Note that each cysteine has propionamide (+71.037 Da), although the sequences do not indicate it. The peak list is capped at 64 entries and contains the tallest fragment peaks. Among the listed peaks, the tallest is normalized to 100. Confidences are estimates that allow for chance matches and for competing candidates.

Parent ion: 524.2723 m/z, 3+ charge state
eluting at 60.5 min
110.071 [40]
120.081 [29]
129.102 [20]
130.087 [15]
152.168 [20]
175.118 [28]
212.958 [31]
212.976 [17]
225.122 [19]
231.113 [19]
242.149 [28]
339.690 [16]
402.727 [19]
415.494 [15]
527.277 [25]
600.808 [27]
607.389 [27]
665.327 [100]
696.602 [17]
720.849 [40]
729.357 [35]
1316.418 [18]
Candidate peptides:
#1 LQEFLFDRPYSR, probability 99%
Elemental formula: C73H107N19O20
Calculated monoisotopic mass: 1569.7940 Da
Matched intensity: 58%
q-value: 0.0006
From protein: Metalloendopeptidase OMA1, mitochondrial (OMA1, Q3SZN3)
Position in protein: 378-389
Fragment annotation: {"175.118": "y(1)", "339.690": "y(5)^2", "527.277": "y(8)^2", "600.808": "y(9)^2", "665.327": "y(10)^2", "729.357": "y(11)^2", "242.149": "b(2)", "720.849": "y(11)-NH3^2", "225.122": "b(2)-NH3", "120.081": "F immonium"}

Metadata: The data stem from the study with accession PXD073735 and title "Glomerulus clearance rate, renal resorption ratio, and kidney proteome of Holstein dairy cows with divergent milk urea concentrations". Sample species: Bos taurus. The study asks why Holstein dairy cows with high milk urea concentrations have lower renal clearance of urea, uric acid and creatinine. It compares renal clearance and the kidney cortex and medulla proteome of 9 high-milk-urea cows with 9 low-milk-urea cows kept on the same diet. Sample conditions: strain: German Holstein; material: kidney cortex and medulla; medium: total mixed ration, 15% crude protein. Cleavage enzyme: trypsin. Which instrument? Q Exactive HF.